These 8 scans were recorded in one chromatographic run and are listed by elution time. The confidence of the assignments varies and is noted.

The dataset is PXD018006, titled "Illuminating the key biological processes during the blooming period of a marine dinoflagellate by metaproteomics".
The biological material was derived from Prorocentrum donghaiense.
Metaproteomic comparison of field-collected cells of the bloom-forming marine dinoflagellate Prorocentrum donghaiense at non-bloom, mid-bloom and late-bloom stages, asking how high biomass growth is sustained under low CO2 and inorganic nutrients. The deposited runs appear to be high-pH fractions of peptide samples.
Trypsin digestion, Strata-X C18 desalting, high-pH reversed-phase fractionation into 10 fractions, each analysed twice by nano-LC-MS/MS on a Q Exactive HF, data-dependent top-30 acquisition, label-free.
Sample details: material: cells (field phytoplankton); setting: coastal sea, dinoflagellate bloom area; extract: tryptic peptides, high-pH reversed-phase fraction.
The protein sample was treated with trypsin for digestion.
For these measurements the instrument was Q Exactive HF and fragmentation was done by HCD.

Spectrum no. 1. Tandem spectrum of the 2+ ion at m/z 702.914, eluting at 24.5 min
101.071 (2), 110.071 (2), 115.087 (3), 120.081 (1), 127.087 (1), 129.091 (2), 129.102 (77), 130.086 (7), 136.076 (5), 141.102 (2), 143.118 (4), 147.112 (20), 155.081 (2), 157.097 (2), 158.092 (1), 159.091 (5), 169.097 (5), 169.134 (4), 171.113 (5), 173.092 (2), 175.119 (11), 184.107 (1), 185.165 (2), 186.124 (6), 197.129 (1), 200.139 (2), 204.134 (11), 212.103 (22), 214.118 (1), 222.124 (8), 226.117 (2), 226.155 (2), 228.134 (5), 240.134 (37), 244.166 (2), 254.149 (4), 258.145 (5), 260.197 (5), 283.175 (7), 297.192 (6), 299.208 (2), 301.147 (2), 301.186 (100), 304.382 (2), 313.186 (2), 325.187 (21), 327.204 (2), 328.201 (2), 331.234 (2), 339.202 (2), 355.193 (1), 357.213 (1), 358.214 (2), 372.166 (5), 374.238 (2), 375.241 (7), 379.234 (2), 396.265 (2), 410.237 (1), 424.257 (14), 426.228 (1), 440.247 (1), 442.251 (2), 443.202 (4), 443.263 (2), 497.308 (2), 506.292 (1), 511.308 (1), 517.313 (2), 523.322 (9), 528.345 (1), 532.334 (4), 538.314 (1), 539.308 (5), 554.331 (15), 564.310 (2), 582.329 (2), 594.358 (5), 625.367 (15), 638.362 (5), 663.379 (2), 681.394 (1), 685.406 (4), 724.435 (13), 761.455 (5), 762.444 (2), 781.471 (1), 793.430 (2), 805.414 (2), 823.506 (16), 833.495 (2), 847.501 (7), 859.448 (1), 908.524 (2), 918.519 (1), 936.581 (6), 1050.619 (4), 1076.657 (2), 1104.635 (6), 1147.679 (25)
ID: unidentified

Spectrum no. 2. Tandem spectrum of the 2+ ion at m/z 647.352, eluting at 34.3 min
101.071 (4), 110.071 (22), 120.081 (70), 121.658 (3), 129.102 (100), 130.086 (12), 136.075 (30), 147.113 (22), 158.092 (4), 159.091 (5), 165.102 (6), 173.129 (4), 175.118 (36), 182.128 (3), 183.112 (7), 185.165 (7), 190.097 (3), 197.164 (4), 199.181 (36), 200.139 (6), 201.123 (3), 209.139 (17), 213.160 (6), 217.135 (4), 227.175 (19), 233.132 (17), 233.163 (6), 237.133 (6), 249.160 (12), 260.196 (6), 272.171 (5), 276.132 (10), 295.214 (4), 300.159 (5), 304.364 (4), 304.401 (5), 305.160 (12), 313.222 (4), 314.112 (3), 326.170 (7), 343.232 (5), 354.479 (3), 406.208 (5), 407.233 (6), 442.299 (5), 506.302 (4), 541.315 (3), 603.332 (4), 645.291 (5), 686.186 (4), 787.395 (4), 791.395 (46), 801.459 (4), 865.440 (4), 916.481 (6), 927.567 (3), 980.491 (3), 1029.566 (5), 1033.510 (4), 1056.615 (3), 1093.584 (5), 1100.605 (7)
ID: KAIDDMIVM(+15.99)LK selected as M+1 (0.90)
Formula: C56H101N13O17S2
Theoretical neutral mass: 1291.6880 Da
Matched intensity: 34%
Peak assignments: {"129.102": "y1-H2O", "130.086": "y1-NH3", "147.113": "y1", "182.128": "b2-H2O", "183.112": "b2-NH3", "200.139": "b2", "260.196": "y2", "295.214": "b3-H2O", "313.222": "b3", "343.232": "y3-CH4SO", "407.233": "y3", "442.299": "y4-CH4SO", "506.302": "y4", "787.395": "b7", "801.459": "y7-CH4SO", "865.440": "y7", "916.481": "y8-CH4SO", "980.491": "y8", "1029.566": "y9-CH4SO", "1033.510": "b9", "1093.584": "y9", "1100.605": "y10-CH4SO"}

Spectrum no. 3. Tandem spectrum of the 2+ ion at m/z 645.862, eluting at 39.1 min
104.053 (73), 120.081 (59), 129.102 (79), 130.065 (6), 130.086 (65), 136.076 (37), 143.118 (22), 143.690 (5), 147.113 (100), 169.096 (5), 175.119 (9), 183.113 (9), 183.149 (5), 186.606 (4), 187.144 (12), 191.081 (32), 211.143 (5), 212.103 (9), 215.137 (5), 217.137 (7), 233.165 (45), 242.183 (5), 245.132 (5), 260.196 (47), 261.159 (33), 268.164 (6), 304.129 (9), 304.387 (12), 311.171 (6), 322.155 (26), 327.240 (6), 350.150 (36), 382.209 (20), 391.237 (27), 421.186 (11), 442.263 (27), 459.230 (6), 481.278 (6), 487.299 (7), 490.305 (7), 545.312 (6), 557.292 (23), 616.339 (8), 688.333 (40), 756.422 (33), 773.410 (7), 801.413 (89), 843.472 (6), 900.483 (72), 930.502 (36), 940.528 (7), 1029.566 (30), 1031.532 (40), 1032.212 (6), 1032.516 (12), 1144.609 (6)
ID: K(+14.02)AIDDMIVMLK (0.65); else KAID(+14.02)DMIVMLK (0.20)
The site of the modification is ambiguous.
Peak assignments, taking the likeliest candidate: {"104.053": "imm(M)", "129.102": "y1-H2O", "130.086": "y1-NH3", "147.113": "y1", "217.137": "internal MI-CO", "245.132": "internal MI", "260.196": "y2", "327.240": "b3", "391.237": "y3", "442.263": "b4", "459.230": "internal DMIV", "490.305": "y4", "557.292": "b5", "688.333": "b6", "801.413": "b7", "900.483": "b8", "1031.532": "b9", "1144.609": "b10"}

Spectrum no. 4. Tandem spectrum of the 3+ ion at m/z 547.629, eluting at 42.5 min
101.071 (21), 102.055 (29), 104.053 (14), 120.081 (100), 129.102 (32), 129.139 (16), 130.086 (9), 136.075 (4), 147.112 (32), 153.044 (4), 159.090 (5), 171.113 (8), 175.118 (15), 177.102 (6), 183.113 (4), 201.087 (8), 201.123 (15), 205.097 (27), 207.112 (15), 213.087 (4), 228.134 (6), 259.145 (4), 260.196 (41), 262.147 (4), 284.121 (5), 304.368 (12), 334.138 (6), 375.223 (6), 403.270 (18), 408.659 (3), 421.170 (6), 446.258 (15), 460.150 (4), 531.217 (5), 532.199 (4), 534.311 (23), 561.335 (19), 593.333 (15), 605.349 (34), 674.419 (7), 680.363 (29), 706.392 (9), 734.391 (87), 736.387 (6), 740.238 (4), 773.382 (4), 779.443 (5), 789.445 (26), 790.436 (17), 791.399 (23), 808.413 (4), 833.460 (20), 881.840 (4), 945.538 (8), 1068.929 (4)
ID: K(+14.02)FIMAEVQAFSDLK (0.55)
Peak assignments: {"101.071": "imm(Q)", "102.055": "imm(E)", "104.053": "imm(M)", "120.081": "imm(F)", "129.102": "y1-H2O", "130.086": "y1-NH3", "147.112": "y1", "201.087": "internal AE", "228.134": "internal VQ", "259.145": "b4-NH3++", "260.196": "y2", "375.223": "y3", "403.270": "b3", "421.170": "internal AFSD", "534.311": "b4", "605.349": "b5", "680.363": "y6", "706.392": "a6", "734.391": "b6", "791.399": "y7-NH3", "808.413": "y7", "833.460": "b7"}

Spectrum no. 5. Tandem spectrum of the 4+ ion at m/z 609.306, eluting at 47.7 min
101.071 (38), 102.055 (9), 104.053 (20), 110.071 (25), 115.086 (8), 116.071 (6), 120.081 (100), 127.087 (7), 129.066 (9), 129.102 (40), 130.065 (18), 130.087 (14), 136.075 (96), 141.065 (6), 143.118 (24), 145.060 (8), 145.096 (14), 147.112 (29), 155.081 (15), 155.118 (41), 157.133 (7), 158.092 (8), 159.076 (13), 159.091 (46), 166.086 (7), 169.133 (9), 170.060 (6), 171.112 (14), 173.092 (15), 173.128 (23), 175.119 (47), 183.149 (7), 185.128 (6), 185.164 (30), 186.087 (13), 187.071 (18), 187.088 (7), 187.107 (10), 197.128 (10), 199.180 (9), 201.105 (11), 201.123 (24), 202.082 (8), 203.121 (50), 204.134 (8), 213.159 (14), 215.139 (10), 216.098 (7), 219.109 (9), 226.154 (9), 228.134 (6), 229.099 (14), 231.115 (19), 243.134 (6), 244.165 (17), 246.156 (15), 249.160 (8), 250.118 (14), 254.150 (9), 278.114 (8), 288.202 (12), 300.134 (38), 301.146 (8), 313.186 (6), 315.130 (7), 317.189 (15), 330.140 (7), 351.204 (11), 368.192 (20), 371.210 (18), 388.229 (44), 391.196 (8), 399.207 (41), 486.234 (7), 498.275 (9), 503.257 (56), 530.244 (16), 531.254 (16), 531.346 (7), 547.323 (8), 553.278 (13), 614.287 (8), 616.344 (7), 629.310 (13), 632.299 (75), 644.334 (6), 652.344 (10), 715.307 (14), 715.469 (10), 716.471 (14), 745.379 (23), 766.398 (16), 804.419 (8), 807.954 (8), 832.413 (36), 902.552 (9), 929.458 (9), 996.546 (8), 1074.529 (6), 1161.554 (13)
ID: VMPMAVPGVNYLSGGQSLEDAAAR selected as M+1 (0.98)
Formula: C104H169N29O34S2
Theoretical neutral mass: 2432.1828 Da
Matched intensity: 44%
Peak assignments: {"101.071": "imm(Q)", "102.055": "imm(E)", "104.053": "imm(M)", "136.075": "imm(Y)", "158.092": "y1-NH3", "175.119": "y1", "202.082": "internal SGG", "203.121": "a2", "231.115": "b2", "246.156": "y2", "254.150": "internal VPG", "300.134": "internal PMA", "317.189": "y3", "330.140": "internal SGGQ", "368.192": "internal PGVN", "388.229": "y4", "391.196": "internal NYL", "399.207": "internal PMAV", "486.234": "y5-NH3", "503.257": "y5", "530.244": "b5", "531.254": "internal PGVNY", "553.278": "internal PMAVPG", "614.287": "y6-H2O", "629.310": "b6", "632.299": "y6", "644.334": "internal PGVNYL", "745.379": "y7", "832.413": "y8", "1074.529": "y11", "1161.554": "y12"}

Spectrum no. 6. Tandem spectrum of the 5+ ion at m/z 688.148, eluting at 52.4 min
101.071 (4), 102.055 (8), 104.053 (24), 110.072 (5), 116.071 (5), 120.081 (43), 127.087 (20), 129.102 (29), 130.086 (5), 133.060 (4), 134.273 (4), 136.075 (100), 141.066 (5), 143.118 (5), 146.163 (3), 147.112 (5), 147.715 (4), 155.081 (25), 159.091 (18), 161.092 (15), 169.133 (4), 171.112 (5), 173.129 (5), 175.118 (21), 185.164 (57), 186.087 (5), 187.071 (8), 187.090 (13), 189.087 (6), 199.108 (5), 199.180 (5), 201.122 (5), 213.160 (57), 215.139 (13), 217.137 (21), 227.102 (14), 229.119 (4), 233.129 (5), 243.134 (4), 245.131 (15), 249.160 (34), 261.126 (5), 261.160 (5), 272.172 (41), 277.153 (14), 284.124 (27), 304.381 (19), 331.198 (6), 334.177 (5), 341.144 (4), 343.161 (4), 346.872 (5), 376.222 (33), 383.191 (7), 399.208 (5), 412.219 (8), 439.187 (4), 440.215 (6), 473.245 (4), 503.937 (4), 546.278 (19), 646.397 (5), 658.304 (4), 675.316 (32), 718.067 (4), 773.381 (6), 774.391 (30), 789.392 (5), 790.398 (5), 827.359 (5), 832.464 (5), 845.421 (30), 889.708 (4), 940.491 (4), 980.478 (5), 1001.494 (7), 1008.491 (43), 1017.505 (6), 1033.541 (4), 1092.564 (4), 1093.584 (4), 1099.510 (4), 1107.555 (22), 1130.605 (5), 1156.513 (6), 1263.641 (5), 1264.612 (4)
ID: VLYLGGASGTTVSHVSDMIGPEGVVYAVEFSHR selected as M+2 (0.90)
Formula: C153H236N40O48S
Theoretical neutral mass: 3433.6976 Da
Matched intensity: 68%
Peak assignments: {"102.055": "imm(E)", "104.053": "imm(M)", "110.072": "imm(H)", "120.081": "imm(F)", "127.087": "internal GP-CO", "136.075": "imm(Y)", "143.118": "internal LG-CO", "155.081": "internal GP", "171.112": "internal LG", "173.129": "internal TV-CO", "175.118": "y1", "185.164": "a2", "186.087": "internal GGA", "187.071": "internal EG", "199.108": "internal PE-CO", "201.122": "internal TV", "213.160": "b2", "217.137": "internal MI-CO", "227.102": "internal PE", "229.119": "internal VE", "245.131": "internal MI", "249.160": "internal LY-CO", "277.153": "internal LY", "284.124": "internal GPE", "334.177": "internal YLG", "341.144": "internal GPEG", "376.222": "b3", "383.191": "internal PEGV", "399.208": "y3", "546.278": "y4", "658.304": "y5-NH3", "675.316": "y5", "774.391": "y6", "845.421": "y7", "1008.491": "y8", "1107.555": "y9", "1263.641": "y11"}

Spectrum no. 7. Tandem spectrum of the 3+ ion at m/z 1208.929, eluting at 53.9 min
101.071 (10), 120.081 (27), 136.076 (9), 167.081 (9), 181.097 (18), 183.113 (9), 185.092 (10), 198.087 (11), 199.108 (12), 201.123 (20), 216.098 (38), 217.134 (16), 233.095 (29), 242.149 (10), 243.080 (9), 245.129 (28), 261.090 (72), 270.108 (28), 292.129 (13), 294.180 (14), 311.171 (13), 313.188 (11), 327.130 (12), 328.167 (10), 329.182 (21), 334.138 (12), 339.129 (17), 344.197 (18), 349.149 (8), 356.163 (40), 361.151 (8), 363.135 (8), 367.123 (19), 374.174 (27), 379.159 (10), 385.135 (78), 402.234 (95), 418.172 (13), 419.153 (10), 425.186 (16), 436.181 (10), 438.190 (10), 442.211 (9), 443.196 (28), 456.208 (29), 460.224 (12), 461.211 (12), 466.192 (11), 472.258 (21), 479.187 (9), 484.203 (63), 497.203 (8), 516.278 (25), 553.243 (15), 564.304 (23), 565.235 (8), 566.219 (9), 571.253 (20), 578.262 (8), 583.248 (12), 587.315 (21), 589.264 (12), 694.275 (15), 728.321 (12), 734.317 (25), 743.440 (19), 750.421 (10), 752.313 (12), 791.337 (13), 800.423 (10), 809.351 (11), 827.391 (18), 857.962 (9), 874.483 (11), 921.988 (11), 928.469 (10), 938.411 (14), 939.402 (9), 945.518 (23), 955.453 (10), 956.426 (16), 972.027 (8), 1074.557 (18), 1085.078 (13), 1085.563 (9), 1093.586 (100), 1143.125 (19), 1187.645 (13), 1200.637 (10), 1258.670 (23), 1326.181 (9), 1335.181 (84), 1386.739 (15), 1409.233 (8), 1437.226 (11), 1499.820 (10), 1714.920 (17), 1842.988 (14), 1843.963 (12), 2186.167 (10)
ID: no reliable match

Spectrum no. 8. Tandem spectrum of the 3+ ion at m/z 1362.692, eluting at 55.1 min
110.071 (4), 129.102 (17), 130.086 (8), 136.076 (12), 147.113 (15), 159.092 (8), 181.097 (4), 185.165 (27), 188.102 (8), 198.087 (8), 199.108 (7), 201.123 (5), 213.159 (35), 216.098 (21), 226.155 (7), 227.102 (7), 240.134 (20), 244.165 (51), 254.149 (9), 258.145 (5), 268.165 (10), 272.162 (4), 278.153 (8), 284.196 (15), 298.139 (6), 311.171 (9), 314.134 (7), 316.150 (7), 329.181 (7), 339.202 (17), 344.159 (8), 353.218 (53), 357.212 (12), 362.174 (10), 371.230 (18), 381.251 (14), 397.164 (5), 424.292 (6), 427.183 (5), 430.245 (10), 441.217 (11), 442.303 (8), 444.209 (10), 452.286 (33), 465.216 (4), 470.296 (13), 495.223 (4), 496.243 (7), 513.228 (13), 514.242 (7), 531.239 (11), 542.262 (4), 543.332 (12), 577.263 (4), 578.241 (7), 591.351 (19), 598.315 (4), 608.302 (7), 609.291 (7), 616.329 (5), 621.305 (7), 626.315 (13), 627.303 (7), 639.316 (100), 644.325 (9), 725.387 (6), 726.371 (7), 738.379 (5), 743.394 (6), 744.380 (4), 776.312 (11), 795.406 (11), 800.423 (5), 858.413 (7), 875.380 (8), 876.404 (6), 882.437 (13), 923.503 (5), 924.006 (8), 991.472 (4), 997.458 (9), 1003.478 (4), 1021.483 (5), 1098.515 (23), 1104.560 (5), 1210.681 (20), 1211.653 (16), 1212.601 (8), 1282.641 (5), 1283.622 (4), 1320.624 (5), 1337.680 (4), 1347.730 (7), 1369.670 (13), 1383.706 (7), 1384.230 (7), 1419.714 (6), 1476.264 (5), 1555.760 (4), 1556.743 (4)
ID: NTIDSLVDYIN(+0.98)APTTYDGLKDISEVHPSIIAADLWPK (0.60); else NTIDSLVDYINAPTTYDGLKDISEVHPSIIAADLWPK selected as M+1 (0.15)
The extra dalton could be deamidation or an isotope peak.
Peak assignments, taking the likeliest candidate: {"110.071": "imm(H)", "129.102": "y1-H2O", "130.086": "y1-NH3", "136.076": "imm(Y)", "147.113": "y1", "159.092": "imm(W)", "188.102": "a2", "198.087": "b2-H2O", "216.098": "b2", "226.155": "y2-H2O", "244.165": "y2", "298.139": "internal IDS-H2O", "311.171": "b3-H2O", "316.150": "internal IDS", "329.181": "b3", "357.212": "internal LKD", "427.183": "b4-NH3", "430.245": "y3", "444.209": "b4", "470.296": "internal LKDI", "513.228": "b5-H2O", "531.239": "b5", "543.332": "y4", "578.241": "internal PTTYD", "616.329": "a6", "626.315": "b6-H2O", "627.303": "b6-NH3", "644.325": "b6", "725.387": "b7-H2O", "726.371": "b7-NH3", "743.394": "b7", "800.423": "y7", "858.413": "b8", "1003.478": "b9-H2O", "1021.483": "b9", "1210.681": "y11", "1212.601": "b22++", "1320.624": "b12", "1347.730": "y12", "1383.706": "y25++"}